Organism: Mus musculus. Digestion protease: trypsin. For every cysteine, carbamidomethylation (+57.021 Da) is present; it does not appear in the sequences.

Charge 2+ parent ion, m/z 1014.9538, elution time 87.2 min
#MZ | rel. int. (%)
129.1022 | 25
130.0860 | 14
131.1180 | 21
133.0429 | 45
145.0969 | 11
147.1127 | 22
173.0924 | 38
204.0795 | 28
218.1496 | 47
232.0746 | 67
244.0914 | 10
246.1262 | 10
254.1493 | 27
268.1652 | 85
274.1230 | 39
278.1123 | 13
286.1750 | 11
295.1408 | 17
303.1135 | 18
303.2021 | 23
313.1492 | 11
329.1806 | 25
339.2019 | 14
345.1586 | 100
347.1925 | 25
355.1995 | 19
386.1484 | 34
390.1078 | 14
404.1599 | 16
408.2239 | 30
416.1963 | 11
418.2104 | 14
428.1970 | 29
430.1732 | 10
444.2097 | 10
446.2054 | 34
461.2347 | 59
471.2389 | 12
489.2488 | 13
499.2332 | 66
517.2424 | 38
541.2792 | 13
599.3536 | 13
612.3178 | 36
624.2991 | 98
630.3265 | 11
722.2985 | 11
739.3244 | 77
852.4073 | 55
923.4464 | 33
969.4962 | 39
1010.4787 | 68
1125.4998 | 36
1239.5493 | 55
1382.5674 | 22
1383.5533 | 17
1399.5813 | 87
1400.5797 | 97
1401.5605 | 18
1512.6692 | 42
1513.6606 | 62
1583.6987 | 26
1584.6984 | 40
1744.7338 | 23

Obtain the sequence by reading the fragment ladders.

Charge 2+ and m/z 1014.9538 put the neutral mass of the precursor at 2027.893 Da.

We read the y series from the C-terminus, starting from water plus a proton (19.018):
y1 147.1127: +128.0949 = K
y2 218.1496: +71.0369 = A
y3 347.1925: +129.0429 = E
y4 461.2347: +114.0422 = N
y5 624.2991: +163.0644 = Y
y6 739.3244: +115.0253 = D
y7 852.4073: +113.0829 = L/I
y8 923.4464: +71.0391 = A
y9 1010.4787: +87.0323 = S
y10 1125.4998: +115.0211 = D
y11 1239.5493: +114.0495 = N
y12 1399.5813: +160.0320 = C(+57.02)
y13 1512.6692: +113.0879 = L/I
y14 1583.6987: +71.0295 = A
Intact peptide (MH+) less the final y ion: 445.20 = an unread stretch

b series (read from the N-terminus; start 1.007, a proton):
b2 173.0924: +172.0851 = a gap that may be A + T (this step gives no order)
b3 286.1750: +113.0826 = L/I
b4 446.2054: +160.0304 = C(+57.02)
b5 517.2424: +71.0370 = A
b6 630.3265: +113.0841 = L/I

These singly charged ions give only part of the sequence: [172.0851 Da]LCALCNDSALDYNEAK. I and L are not distinguished.

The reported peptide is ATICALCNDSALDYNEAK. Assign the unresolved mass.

AT accounts for the 172.0851 gap (calc. 172.085).
Total: 2027.893 Da calculated, 2027.893 Da from the precursor.

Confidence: 99%
Peak annotations:
345.1586: ICA internal
624.2991: y5
1400.5797: y12 isotope
1399.5813: y12
268.1652: b3-H2O
739.3244: y6
1010.4787: y9
232.0746: CA internal
499.2332: b5-H2O
1513.6606: y13 isotope
461.2347: y4
1239.5493: y11
852.4073: y7
218.1496: y2
133.0429: Imm-C(cam)
1512.6692: y13
1584.6984: y14 isotope
274.1230: IC internal
517.2424: b5
173.0924: b2
1125.4998: y10
612.3178: b6-H2O
446.2054: b4
923.4464: y8
428.1970: b4-H2O
204.0795: CA-CO internal
1583.6987: y14
329.1806: y3-H2O
347.1925: y3
129.1022: y1-H2O
147.1127: y1
130.0860: y1-NH3
390.1078: CND internal
418.2104: a4
489.2488: a5
278.1123: YN internal
286.1750: b3
722.2985: y6-NH3
145.0969: a2
630.3265: b6
244.0914: NE internal
444.2097: y4-NH3
246.1262: IC-CO internal